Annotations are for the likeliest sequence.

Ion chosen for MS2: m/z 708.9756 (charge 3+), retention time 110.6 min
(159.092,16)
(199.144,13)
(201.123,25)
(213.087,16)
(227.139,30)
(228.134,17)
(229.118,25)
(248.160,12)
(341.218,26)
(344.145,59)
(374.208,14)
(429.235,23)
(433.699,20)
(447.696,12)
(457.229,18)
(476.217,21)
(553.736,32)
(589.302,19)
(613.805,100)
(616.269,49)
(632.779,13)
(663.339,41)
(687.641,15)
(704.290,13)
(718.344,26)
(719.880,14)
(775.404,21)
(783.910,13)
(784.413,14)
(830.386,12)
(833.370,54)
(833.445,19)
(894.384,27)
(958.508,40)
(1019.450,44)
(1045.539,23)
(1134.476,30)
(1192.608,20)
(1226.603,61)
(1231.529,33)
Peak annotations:
* 248.16 = y2
* 476.22 = y3
* 589.30 = y4
* 718.34 = y5
* 833.37 = y6
* 1019.45 = y7
* 1134.48 = y8
* 1231.53 = y9
* 616.27 = y9²⁺
* 894.38 = b6
* 447.70 = b6²⁺
* 553.74 = b8²⁺
* 704.29 = b10²⁺
* 830.39 = b6-CH4SO
* 687.64 = parent-CH4SO³⁺
* 159.09 = immonium W
Best hit: M[Oxidation]KDKC[Nethylmaleimide]FPDWDEIC[Nethylmaleimide]TK
How sure: 0.99
PTMs: oxidation on M1, N-ethylmaleimide on C5 and N-ethylmaleimide on C13 | Elemental formula: C93H137N21O30S3 | Precursor mass error: +2.2 ppm | Matched intensity: 38% | Bond coverage: 8 of 14 | Measured neutral mass: 2123.905 Da | Order not shown by the fragments: M1-F6, T14-K15

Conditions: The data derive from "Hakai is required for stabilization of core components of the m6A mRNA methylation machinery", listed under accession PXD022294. The sample comes from Drosophila melanogaster. Experimental condition: strain: S2R+; material: cells; silac mix: Hakai knockdown (heavy) vs lacZ control knockdown (light), forward. Digested with trypsin. Tandem mass spectra were obtained on Q Exactive Plus by means of HCD fragmentation.